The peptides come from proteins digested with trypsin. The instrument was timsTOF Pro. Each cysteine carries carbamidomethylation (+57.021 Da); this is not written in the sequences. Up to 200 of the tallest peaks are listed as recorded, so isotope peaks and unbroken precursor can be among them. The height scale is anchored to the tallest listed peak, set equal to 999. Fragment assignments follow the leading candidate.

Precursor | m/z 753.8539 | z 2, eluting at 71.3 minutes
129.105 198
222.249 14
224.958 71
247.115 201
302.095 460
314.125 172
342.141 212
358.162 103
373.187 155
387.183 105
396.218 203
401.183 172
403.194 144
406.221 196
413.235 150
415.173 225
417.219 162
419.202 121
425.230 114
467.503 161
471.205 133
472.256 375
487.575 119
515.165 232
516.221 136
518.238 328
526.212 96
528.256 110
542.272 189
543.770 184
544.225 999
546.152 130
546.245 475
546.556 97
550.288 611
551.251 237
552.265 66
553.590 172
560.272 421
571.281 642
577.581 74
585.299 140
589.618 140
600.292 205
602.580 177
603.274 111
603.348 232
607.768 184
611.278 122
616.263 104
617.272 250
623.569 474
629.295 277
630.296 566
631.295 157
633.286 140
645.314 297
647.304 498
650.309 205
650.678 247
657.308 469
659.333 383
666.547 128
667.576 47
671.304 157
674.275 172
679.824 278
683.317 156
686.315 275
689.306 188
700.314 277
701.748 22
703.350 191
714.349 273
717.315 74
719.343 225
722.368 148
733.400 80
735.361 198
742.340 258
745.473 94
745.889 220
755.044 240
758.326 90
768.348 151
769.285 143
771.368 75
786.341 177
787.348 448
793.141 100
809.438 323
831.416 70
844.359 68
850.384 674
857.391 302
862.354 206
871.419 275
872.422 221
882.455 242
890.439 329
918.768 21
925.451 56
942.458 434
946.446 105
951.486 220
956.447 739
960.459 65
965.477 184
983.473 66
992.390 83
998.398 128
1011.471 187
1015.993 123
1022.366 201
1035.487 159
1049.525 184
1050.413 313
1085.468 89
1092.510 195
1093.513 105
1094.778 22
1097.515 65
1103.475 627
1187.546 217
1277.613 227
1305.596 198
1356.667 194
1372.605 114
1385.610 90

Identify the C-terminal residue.
Asparagine, written N.

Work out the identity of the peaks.
b3 302.095 | y4-NH3 387.183 | int IEAV 413.235 | b4 415.173 | a5 516.221 | b5-H2O 526.212 | b5 544.225 | y5 551.251 | y6-NH3 633.286 | y6 650.309 | b6 657.308 | y7-H2O 703.350 | b7-H2O 768.348 | b7 786.341 | y8 850.384 | b8 857.391 | y9-NH3 946.446 | b9 956.447 | b10-H2O 1085.468 | y10 1092.510 | y10 M+1 1093.513 | b10 1103.475

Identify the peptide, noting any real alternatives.
DADIEIEAVM(+15.99)VTAN, 99%

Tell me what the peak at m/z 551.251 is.
m/z 551.251 is labelled y5, which refers to the last 5 residues (MVTAN), charge 1+.

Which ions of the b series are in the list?
b3, b4, b5, b6, b7, b8, b9 and b10.

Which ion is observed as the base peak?
Ion: b5. m/z: 544.225. Corresponds to the first 5 residues (DADIE), charge 1+.

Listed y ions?
y5, y6, y8 and y10.